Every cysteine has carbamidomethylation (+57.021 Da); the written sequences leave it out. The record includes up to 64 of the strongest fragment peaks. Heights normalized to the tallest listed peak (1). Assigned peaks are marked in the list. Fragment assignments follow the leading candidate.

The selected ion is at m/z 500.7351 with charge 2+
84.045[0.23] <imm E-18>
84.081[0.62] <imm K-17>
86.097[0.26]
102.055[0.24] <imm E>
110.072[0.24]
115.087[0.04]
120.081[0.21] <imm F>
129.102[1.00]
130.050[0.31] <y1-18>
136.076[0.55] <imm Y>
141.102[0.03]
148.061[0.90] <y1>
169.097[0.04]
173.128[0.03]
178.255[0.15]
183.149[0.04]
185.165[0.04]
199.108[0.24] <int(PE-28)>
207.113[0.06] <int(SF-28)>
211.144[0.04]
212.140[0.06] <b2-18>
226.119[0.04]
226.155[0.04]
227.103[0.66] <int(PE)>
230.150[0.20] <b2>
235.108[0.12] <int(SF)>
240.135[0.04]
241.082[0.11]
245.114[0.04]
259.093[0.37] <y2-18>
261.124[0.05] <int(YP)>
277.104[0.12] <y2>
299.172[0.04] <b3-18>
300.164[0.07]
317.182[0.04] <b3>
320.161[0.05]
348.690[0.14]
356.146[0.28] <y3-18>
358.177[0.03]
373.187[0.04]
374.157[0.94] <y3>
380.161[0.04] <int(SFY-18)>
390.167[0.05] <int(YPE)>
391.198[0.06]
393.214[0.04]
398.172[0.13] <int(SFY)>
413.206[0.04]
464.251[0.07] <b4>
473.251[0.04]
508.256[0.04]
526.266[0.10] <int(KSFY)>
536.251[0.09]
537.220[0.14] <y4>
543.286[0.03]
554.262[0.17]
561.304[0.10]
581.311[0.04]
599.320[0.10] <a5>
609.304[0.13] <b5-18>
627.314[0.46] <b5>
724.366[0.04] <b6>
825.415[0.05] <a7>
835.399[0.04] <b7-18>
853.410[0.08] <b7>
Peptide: TKSFYPEE, probability 99%
Elemental formula: C46H65N9O16
Monoisotopic mass: 999.4549 Da
Intensity explained: 71%
Bonds covered: 6 of 7
Source protein: Heat shock cognate 71 kDa protein (HSPA8, P11142)

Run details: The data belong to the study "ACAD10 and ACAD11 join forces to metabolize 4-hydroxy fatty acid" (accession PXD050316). The sample is from Homo sapiens. Sample conditions: material: cell lysate affinity pull-down; extract: anti-HA pull-down. The proteins were cleaved with Glu-C. Instrument: Orbitrap Fusion Lumos (fragmentation by HCD).